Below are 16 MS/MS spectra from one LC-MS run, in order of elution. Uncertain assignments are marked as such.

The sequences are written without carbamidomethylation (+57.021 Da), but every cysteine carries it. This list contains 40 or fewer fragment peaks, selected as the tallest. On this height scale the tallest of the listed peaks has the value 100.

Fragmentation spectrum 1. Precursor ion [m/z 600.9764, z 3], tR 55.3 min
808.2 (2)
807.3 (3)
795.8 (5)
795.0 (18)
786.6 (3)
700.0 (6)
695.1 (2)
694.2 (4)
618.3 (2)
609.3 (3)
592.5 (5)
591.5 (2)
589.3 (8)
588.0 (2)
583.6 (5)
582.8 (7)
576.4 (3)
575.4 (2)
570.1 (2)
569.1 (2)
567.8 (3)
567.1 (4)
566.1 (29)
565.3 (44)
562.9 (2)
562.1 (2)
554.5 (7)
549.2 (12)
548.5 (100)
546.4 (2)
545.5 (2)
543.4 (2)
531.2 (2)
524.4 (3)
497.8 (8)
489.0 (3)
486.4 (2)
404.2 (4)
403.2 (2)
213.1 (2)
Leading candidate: VLTAAHCLQLQYNNR
Estimated probability: 90%
Precursor mass error: -1.5 ppm
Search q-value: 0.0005
Order not shown by the fragments: V1-L2, T3-Q9, Q11-Y12, N13-R15
Matched peaks: a6 at 565.3, y13²⁺ at 795.0, b9²⁺ at 497.8, b10²⁺ at 554.5, y5 at 694.2, y6 at 807.3, b6-H2O at 575.4, b2 at 213.1, y3 at 403.2, y6 M+1 at 808.2, y5 M+1 at 695.1

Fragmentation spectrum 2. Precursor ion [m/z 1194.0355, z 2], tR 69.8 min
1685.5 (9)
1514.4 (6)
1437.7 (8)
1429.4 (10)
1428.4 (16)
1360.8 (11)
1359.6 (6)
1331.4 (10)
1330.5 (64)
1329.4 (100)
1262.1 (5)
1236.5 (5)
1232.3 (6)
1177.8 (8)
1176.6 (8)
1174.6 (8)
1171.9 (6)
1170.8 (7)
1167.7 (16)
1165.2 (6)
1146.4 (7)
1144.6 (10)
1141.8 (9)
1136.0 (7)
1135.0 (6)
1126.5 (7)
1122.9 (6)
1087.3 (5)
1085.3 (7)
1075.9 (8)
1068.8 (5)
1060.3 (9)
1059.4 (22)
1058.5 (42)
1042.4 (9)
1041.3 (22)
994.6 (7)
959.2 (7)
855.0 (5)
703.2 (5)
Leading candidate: IGEQFQQQVPFTCSDCSVEK
Estimated probability: 90%
Precursor mass error: -0.2 ppm
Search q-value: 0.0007
Order not shown by the fragments: I1-Q6, T12-K20
Matched peaks: y11 at 1329.4, y11 M+1 at 1330.5, b9 at 1058.5, b9-NH3 at 1041.3, b9 M+1 at 1059.4, y12 at 1428.4, y12 M+1 at 1429.4, b9-NH3 M+1 at 1042.4, y9 at 1085.3, b8 at 959.2, y10 at 1232.3, b6 at 703.2

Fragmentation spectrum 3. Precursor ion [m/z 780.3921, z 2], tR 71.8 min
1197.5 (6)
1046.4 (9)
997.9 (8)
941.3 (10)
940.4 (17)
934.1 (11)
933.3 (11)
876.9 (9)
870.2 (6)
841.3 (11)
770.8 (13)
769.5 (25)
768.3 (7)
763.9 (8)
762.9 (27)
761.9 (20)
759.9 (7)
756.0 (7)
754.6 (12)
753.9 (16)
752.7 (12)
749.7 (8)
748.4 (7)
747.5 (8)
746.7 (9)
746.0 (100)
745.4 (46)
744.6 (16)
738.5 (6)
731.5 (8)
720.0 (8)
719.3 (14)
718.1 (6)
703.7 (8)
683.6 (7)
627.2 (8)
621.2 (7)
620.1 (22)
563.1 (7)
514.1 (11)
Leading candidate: AAEELIDVVGAESEK
Estimated probability: 99%
Precursor mass error: -1.9 ppm
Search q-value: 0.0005
Order not shown by the fragments: A1-L5, D7-V8, A11-E12, S13-K15
Matched peaks: y6 at 620.1, b9 at 940.4, y7 at 719.3, b5 at 514.1, y9 at 933.3, b8 at 841.3, b9 M+1 at 941.3, y10 at 1046.4, b6 at 627.2, y5 at 563.1, y6 M+1 at 621.2, b12 at 1197.5

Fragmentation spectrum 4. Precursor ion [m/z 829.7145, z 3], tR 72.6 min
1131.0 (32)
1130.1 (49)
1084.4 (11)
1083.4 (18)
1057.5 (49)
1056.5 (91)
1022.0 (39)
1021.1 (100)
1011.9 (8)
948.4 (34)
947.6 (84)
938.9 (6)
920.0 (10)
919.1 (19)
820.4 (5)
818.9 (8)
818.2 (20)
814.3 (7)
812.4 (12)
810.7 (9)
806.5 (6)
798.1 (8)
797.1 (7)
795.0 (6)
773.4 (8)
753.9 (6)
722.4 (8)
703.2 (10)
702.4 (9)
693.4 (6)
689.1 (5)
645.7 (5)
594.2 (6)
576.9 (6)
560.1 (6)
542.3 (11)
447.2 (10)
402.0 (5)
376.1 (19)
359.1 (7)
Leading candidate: NNFAFGYQTNDFALHTNVDNGK
Estimated probability: 90%
Precursor mass error: -1.4 ppm
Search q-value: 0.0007
Order not shown by the fragments: T9-K22
Matched peaks: y18²⁺ at 1021.1, y19²⁺ at 1056.5, y17²⁺ at 947.6, y20²⁺ at 1130.1, b3 at 376.1, y16²⁺ at 919.1, b4 at 447.2, y14²⁺ at 773.4, y18-H2O²⁺ at 1011.9, b7 at 814.3, b3-NH3 at 359.1, y20³⁺ at 753.9, b5 at 594.2

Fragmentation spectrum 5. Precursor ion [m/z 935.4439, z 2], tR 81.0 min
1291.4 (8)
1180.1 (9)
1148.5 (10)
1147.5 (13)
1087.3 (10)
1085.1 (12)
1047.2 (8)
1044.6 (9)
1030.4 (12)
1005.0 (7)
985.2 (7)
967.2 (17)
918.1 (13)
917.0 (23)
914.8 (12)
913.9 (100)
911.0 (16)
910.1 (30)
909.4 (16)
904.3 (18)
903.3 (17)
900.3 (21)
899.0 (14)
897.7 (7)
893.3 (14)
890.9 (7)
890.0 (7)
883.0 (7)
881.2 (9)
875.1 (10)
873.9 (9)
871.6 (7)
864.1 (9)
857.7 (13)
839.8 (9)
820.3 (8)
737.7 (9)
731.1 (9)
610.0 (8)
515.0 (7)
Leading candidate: CIFASGSPFPPVQYDGK
Estimated probability: 90%
Precursor mass error: -1.9 ppm
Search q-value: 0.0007
Order not shown by the fragments: C1-S5, G6-S7, P10-V12, Q13-K17
Matched peaks: y8 at 903.3, b9 at 967.2, y10 at 1147.5, y10 M+1 at 1148.5, y5 at 610.0, y12 at 1291.4, b8 at 820.3

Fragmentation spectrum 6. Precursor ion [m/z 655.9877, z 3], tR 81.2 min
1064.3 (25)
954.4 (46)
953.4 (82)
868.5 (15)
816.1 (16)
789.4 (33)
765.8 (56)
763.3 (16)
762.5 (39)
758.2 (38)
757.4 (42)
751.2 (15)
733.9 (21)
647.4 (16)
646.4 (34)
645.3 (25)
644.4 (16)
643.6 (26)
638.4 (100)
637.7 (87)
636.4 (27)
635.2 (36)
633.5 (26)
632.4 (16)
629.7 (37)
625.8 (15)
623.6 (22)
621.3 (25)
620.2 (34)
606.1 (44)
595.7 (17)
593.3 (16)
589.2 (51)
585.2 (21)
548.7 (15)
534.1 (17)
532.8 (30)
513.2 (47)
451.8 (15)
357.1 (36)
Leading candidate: VMGSCNSSLQLEFPLQR
Estimated probability: 90%
Precursor mass error: -1.8 ppm
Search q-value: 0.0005
Order not shown by the fragments: V1-M2, G3-Q10, E12-F13, P14-R17
Matched peaks: b11²⁺ at 589.2, y4 at 513.2, b4-H2O at 357.1, y6 at 789.4, b10²⁺ at 532.8, b10 at 1064.3, y7²⁺ at 451.8, y15²⁺ at 868.5

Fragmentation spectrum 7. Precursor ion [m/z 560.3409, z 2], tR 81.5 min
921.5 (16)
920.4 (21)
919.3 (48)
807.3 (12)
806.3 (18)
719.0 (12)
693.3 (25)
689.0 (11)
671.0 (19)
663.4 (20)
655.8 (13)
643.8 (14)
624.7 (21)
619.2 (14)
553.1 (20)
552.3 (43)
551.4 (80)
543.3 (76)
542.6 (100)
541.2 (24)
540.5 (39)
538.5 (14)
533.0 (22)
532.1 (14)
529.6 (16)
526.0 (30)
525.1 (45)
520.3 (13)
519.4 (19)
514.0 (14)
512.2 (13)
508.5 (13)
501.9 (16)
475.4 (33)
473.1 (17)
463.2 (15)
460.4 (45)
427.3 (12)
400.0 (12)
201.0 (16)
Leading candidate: VTLINFALTK
Estimated probability: 90%
Precursor mass error: -2.4 ppm
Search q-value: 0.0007
Order not shown by the fragments: V1-T2, F6-K10
Matched peaks: prec-H2O²⁺ at 551.4, y8 at 919.3, y8²⁺ at 460.4, y6 at 693.3, b5 at 541.2, y8 M+1 at 920.4, y7 at 806.3, b2 at 201.0, y7 M+1 at 807.3, b4 at 427.3

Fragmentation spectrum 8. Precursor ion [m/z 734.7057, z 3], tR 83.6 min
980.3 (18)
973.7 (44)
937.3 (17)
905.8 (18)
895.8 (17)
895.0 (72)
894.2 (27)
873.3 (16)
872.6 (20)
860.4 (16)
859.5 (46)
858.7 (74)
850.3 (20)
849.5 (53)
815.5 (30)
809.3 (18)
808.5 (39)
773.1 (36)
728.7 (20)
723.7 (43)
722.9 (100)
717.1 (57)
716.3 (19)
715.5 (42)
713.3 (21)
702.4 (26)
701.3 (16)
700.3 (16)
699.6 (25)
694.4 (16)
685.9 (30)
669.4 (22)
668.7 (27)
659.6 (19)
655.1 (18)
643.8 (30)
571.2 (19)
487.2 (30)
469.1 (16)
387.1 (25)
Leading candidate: QQSAATADSLYDHLVDIVQK
Estimated probability: 90%
Precursor mass error: -0.5 ppm
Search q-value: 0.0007
Order not shown by the fragments: S3-T6, A7-D8, S9-D16, I17-K20
Matched peaks: b16²⁺ or y15²⁺ at 858.7, b16-H2O²⁺ at 849.5, y18²⁺ at 973.7, y12²⁺ at 715.5, y14²⁺ at 808.5, y13²⁺ or b8 at 773.1, y4 at 487.2, a4 or b8²⁺ at 387.1, prec-H2O³⁺ at 728.7, b17-H2O²⁺ at 905.8, b5-NH3 or y4-H2O at 469.1

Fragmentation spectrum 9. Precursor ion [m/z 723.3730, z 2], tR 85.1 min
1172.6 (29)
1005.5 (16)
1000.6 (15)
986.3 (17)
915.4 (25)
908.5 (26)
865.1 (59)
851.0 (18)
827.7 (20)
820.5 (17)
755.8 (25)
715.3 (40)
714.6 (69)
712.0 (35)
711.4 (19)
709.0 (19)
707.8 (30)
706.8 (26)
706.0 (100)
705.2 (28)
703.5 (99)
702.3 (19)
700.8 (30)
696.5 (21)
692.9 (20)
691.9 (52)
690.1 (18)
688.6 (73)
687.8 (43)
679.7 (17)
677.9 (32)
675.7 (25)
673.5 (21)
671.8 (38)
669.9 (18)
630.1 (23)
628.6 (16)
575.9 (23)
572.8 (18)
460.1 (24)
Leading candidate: CIADLNDLAALTR
Estimated probability: 90%
Precursor mass error: -2.1 ppm
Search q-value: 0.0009
Order not shown by the fragments: C1-I2, A3-D4, L5-L8, A10-R13
Matched peaks: prec-H2O²⁺ at 714.6, prec-NH3²⁺ at 715.3, y11 at 1172.6, b8 at 915.4, b4 at 460.1, b9 at 986.3

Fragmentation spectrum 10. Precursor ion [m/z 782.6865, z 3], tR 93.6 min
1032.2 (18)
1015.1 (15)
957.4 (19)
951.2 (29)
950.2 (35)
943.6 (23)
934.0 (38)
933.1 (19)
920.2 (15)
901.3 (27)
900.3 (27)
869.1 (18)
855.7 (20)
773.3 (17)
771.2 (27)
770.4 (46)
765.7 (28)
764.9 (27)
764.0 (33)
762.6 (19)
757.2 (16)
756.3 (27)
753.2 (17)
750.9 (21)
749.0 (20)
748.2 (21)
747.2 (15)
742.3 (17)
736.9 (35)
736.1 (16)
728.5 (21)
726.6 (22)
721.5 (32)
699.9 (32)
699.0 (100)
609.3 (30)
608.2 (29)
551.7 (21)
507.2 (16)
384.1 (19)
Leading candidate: QGFGAYYYPNGDIYEGAWFK
Estimated probability: 90%
Precursor mass error: -2.2 ppm
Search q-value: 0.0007
Order not shown by the fragments: Q1-A5, P9-D12, Y14-E15, G16-A17, W18-K20
Matched peaks: y12²⁺ at 699.0, b17²⁺ at 934.0, b8 at 950.2, y5 at 608.2, y7 at 900.3, y15²⁺ at 943.6, y8²⁺ at 507.2

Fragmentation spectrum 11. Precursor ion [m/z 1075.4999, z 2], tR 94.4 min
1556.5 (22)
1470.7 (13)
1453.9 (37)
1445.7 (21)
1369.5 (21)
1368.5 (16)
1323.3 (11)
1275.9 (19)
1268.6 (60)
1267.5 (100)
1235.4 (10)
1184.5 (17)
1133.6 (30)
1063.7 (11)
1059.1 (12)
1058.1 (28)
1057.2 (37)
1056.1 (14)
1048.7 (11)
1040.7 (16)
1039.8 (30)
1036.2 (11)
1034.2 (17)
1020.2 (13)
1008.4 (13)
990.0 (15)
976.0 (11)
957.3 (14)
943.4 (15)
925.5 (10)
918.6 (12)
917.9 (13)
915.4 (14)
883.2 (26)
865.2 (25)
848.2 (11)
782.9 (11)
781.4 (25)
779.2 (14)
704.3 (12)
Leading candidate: DAEDYSTTPEFIYGGPFIK
Estimated probability: 90%
Precursor mass error: -1.8 ppm
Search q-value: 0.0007
Order not shown by the fragments: D1-E3, D4-Y5, S6-T7, P9-I12, Y13-K19
Matched peaks: y11 at 1267.5, y11 M+1 at 1268.6, b8 at 883.2, y7 at 781.4, b8-H2O at 865.2, y14 at 1556.5, b12 at 1369.5, y12 at 1368.5, y16²⁺ at 917.9

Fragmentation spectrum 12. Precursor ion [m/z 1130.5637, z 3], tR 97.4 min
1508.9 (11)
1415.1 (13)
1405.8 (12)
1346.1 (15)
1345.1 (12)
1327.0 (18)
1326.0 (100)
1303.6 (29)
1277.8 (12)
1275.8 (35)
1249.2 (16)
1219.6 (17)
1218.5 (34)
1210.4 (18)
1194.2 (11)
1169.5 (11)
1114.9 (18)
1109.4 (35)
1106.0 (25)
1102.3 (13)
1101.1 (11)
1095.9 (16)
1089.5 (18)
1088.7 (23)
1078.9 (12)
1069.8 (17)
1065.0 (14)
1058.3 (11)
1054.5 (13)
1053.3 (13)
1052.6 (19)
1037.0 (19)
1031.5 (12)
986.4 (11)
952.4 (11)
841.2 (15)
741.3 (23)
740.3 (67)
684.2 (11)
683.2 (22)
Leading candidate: AQNPSGQGIVESVQCNPADATLVVITGPYTFR
Estimated probability: 60%
Also possible: anything else 40%
Matched peaks: y24²⁺ or b26²⁺ at 1326.0, y6 at 740.3, b24²⁺ at 1218.5, y6 M+1 at 741.3, y5 or b7 at 683.2, y7 at 841.2, b27-H2O²⁺ or y25-H2O²⁺ at 1345.1, b23²⁺ at 1169.5, b10 at 952.4

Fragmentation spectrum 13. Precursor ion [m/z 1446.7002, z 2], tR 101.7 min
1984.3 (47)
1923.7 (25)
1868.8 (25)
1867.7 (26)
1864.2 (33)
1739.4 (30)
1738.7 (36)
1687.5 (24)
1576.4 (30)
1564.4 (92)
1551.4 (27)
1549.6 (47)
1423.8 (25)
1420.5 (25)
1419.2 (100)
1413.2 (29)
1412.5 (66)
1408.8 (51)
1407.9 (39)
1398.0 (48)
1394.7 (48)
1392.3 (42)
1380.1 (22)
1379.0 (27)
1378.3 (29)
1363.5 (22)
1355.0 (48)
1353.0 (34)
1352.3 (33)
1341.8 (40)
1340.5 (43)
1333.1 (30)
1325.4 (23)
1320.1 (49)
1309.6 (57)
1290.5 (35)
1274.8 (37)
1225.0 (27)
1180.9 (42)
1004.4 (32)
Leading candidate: ADAEALAAAGEGQWGTDESVFNSILITR
Estimated probability: 60%
Also possible: anything else 40%
Matched peaks: b14 at 1341.8

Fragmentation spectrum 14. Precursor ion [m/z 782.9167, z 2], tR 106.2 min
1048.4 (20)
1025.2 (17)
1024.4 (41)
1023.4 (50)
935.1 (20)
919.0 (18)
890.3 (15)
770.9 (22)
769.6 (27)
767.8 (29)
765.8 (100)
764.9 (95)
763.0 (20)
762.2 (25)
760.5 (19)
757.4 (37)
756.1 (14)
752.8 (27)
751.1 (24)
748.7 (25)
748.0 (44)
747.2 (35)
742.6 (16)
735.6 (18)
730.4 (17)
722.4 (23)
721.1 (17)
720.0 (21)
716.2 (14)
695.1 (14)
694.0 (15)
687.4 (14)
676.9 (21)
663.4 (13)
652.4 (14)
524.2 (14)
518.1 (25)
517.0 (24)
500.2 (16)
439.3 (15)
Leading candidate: LVETVFDMLQELK
Estimated probability: 90%
Precursor mass error: -1.9 ppm
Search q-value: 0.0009
Order not shown by the fragments: L1-V2, E3-V5, F6-M8, Q10-K13
Matched peaks: y8 at 1023.4, y8 M+1 at 1024.4, y4 at 517.0, y11²⁺ at 676.9, b8 at 935.1, b9 at 1048.4, y4-NH3 at 500.2, b5-H2O at 524.2

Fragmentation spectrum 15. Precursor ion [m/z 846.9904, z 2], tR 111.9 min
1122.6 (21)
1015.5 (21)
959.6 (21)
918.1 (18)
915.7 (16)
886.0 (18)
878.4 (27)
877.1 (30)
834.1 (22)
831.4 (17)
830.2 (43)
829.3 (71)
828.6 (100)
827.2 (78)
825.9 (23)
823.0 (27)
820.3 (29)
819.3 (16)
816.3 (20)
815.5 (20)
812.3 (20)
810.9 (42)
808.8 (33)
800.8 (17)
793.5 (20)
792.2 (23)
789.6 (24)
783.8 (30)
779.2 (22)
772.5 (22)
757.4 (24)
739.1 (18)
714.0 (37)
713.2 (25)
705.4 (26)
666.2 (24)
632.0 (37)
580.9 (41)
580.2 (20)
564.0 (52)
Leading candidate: (pyro)-QLLNILHVITIYNR
Estimated probability: 90%
Precursor mass error: -3.6 ppm
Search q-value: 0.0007
Order not shown by the fragments: Q1-L6, T10-R14
Matched peaks: y7 at 878.4, y5 at 666.2, y6 at 779.2, y8 at 1015.5, b7 at 815.5

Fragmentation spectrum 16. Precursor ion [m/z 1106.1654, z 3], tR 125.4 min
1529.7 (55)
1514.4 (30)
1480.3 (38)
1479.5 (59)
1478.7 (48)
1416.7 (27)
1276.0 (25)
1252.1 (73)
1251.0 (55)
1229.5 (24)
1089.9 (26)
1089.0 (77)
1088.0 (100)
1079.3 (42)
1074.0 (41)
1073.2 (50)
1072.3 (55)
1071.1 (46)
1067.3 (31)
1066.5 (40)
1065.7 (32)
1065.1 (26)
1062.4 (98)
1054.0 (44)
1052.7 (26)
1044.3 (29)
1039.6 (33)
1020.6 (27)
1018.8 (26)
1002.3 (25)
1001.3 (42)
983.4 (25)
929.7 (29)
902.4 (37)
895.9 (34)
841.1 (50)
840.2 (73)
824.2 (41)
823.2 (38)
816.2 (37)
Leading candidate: VCPETESVYDDAFFEALDGVANALDNLDAR
Estimated probability: 60%
Also possible: anything else 40%
Matched peaks: b23²⁺ at 1251.0, y10 at 1072.3, b27²⁺ at 1478.7, y9 at 1001.3, y17²⁺ or b8 at 902.4, y7 at 816.2, y9 M+1 at 1002.3, y9-H2O at 983.4

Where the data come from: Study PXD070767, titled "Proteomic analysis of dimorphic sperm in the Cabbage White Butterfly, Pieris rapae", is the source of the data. Organism(s): Pieris rapae rapae. Sperm from ejaculatory duct separated by panning in PBS with protease inhibitor, pelleted; tryptic peptides on 50 cm PepMap C18, 240 min gradient, Orbitrap Fusion Lumos DDA positive mode, CID MS2; label-free quantification in Proteome Discoverer 2.4. Conditions of this sample: health: wild-caught adult male. The proteins underwent trypsin digestion. Acquisition details: instrument Orbitrap Fusion Lumos, fragmentation CID. Expect fragment mass errors of up to 0.5 m/z.